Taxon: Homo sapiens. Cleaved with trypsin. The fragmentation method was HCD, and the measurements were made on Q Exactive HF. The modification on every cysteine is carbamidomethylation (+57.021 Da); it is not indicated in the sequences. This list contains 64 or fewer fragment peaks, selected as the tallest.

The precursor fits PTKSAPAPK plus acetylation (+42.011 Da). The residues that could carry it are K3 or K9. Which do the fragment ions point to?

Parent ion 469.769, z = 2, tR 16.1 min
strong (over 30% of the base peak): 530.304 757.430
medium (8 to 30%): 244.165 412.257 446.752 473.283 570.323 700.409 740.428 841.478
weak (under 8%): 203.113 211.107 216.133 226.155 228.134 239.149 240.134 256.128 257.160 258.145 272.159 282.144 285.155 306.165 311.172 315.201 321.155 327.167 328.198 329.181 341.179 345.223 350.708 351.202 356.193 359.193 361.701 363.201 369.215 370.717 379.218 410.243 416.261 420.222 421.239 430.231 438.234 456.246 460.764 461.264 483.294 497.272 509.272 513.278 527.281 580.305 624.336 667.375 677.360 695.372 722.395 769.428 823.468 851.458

The modification is on K3: PTK(+42.01)SAPAPK. y(2) at 244.165, y(4) at 412.257 and y(6) at 570.323 can be matched with the modification on K3, but not with it on K9.

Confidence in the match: 99%
Peaks accounted for:
mz,ion
226.155,y(2)-H2O
240.134,int(APA)
244.165,y(2)
256.128,int(SAP)
311.172,int(K(+42.01)SA-H2O)
315.201,y(3)
327.167,int(SAPA)
329.181,int(K(+42.01)SA)
341.179,int(TK(+42.01)S-H2O)
351.202,b(3)-H2O
359.193,int(TK(+42.01)S)
369.215,b(3)
370.717,y(7)²⁺
412.257,y(4)
421.239,y(8)²⁺
430.231,int(TK(+42.01)SA)
438.234,b(4)-H2O
456.246,b(4)
460.764,precursor-H2O²⁺
483.294,y(5)
509.272,b(5)-H2O
527.281,b(5)
570.323,y(6)
624.336,b(6)
667.375,a(7)
677.360,b(7)-H2O
695.372,b(7)
740.428,y(7)
823.468,y(8)-H2O
841.478,y(8)